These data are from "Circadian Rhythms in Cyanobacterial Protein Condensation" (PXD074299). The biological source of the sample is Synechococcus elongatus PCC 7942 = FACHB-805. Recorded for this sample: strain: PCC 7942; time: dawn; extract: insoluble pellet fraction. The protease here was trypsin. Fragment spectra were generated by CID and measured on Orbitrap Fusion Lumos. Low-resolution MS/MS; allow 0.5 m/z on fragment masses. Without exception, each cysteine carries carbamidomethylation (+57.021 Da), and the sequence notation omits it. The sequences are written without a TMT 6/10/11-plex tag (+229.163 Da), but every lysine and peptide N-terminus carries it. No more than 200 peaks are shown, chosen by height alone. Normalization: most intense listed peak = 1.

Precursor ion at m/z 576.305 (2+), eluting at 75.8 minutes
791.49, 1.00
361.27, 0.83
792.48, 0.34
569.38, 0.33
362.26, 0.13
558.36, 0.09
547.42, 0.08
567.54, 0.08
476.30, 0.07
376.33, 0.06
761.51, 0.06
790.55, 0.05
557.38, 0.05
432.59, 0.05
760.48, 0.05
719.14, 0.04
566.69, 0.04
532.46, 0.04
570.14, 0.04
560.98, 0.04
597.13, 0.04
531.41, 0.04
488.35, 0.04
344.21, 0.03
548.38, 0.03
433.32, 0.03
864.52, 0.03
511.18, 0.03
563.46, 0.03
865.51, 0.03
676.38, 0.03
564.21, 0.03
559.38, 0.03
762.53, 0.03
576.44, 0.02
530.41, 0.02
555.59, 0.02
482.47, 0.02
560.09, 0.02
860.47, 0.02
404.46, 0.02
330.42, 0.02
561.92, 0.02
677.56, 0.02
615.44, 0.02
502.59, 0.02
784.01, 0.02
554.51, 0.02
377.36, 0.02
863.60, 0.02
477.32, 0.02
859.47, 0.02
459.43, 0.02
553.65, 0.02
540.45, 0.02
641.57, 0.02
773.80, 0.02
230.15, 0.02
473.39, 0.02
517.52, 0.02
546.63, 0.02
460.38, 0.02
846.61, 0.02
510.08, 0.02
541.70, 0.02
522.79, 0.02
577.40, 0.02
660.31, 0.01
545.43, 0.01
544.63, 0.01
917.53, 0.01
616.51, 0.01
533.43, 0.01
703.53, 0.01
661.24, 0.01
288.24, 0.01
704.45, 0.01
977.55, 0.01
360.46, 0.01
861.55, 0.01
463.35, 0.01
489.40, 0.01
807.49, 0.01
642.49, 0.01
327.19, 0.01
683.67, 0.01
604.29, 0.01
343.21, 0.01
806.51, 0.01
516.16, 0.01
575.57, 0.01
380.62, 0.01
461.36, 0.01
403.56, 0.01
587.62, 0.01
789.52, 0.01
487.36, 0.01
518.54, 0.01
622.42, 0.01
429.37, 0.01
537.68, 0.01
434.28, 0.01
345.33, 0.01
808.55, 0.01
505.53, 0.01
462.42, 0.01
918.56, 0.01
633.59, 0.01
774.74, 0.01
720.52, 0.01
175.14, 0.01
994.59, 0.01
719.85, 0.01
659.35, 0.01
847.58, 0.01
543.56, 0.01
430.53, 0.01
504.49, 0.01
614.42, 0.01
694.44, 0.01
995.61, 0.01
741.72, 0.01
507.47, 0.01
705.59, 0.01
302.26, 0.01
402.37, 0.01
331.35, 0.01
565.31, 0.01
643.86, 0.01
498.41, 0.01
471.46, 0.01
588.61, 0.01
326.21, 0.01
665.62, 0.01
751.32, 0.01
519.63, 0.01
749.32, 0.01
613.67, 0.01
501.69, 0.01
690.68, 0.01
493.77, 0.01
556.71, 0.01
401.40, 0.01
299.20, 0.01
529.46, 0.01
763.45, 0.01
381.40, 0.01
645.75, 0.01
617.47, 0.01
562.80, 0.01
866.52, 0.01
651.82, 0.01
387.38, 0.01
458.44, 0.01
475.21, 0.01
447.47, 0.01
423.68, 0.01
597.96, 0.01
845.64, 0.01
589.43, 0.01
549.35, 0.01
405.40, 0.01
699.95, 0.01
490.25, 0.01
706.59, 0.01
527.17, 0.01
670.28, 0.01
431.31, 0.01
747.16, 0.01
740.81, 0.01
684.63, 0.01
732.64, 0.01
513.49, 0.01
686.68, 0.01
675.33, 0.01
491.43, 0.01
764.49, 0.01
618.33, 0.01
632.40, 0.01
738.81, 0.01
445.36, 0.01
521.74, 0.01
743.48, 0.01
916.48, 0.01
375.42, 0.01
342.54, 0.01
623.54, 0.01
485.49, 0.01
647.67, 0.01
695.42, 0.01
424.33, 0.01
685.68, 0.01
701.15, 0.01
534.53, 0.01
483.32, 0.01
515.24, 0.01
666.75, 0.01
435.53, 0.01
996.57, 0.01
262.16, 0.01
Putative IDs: {"GFIEDWR": 0.99}
Mods: only the fixed ones; Chemical formula: C51[13C]4H79N12[15N]O14; Theoretical neutral mass: 1150.5974 Da; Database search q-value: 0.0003; Measured neutral mass: 1150.595 Da; Residues whose order the peaks leave open: F2-I3, W6-R7
What each peak is: 361.27 [y2], 476.30 [y3], 433.32 [y6++], 547.42 [b3], 676.38 [b4], 791.49 [b5], 344.21 [y2-NH3], 362.26 [y2 M+1], 477.32 [y3 M+1], 548.38 [b3 M+1], 792.48 [b5 M+1]